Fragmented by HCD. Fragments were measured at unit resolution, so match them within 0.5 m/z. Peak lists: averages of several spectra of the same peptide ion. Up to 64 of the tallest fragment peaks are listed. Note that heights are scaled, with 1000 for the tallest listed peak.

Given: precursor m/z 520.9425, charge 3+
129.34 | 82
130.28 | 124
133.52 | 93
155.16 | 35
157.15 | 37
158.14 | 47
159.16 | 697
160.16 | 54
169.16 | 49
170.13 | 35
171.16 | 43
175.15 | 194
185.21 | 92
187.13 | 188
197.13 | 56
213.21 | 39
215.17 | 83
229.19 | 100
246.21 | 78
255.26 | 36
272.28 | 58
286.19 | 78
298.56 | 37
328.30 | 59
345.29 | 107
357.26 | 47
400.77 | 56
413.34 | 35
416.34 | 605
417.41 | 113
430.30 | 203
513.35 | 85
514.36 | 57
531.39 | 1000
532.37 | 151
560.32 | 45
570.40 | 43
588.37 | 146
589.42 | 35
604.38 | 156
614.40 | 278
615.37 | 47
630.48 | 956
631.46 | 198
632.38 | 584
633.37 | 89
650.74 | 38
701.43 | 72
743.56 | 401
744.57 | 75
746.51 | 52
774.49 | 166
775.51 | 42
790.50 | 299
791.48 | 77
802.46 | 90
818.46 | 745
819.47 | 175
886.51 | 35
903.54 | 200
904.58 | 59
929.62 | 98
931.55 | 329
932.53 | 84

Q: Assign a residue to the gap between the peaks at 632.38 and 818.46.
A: A gap of 186.08 fits tryptophan (W), residue mass 186.08.

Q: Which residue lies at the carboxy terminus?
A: Arginine, written R.

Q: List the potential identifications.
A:
1) RGTDTTWLVDAVAR (prob. 99%)

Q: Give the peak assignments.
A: 157.15 -> y1-H2O, 159.16 -> W immonium, 175.15 -> y1, 229.19 -> y2-NH3, 246.21 -> y2, 328.30 -> y3-NH3, 345.29 -> y3, 400.77 -> b7-H2O++, 413.34 -> b4-NH3, 416.34 -> y4, 417.41 -> y4 13C, 430.30 -> b4, 513.35 -> b5-H2O or y5-H2O, 531.39 -> y5, 532.37 -> y5 13C, 604.38 -> a6, 614.40 -> b6-H2O, 630.48 -> y6, 631.46 -> y6 13C, 632.38 -> b6, 633.37 -> b6 13C, 743.56 -> y7, 744.57 -> y7 13C, 818.46 -> b7, 819.47 -> b7 13C, 929.62 -> y8, 931.55 -> b8, 932.53 -> b8 13C

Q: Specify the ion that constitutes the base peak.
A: The signal at m/z 531.39 corresponds to y5, namely the last 5 residues (DAVAR), charge 1+.

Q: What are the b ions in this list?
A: b4, b6, b7 and b8.